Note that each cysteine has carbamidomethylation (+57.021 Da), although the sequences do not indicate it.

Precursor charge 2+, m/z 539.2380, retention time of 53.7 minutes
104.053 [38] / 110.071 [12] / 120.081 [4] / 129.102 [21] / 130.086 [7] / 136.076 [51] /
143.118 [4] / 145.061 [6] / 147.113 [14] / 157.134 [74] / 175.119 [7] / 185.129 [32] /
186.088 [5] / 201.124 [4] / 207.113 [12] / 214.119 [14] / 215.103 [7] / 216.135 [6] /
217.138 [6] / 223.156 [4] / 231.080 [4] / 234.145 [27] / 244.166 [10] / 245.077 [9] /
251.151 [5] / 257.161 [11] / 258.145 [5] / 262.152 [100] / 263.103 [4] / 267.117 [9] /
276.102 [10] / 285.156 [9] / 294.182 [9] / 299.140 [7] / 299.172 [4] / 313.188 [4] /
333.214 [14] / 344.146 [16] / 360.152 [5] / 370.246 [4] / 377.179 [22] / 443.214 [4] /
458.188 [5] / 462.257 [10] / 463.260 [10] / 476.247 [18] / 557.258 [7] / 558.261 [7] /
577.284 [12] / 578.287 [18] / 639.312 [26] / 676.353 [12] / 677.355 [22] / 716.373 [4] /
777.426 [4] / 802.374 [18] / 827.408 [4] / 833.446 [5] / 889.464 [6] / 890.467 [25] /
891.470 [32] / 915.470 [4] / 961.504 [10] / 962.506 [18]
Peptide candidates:
  SGMYYVN[+0.9840]SR (confidence 99%)
Mods: deamidation on N7; Theoretical neutral mass: 1076.4597 Da; Precursor mass error: +1.6 ppm; Explained intensity: 34%; Bond coverage: 7 of 8; Protein: Small ribosomal subunit protein uS2 (rpsB, Q8RIH7); Location: 87-95; Protein's organism: Fusobacterium nucleatum; Observed mass: 1076.461 Da; Residues whose order the peaks leave open: S1-G2
Fragment assignments:
mz,ion
104.053,imm M
136.076,imm Y
145.061,b2
175.119,y1
262.152,y2
276.102,b3
360.152,y3-17
377.179,y3
476.247,y4
639.312,y5
802.374,y6

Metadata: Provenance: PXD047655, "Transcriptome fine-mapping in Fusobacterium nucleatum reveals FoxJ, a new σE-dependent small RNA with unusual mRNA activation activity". This sample is of Fusobacterium nucleatum subsp. nucleatum ATCC 23726 origin. Cleaved with trypsin. The peptide ions were fragmented by HCD; the mass spectrometer was Orbitrap Fusion.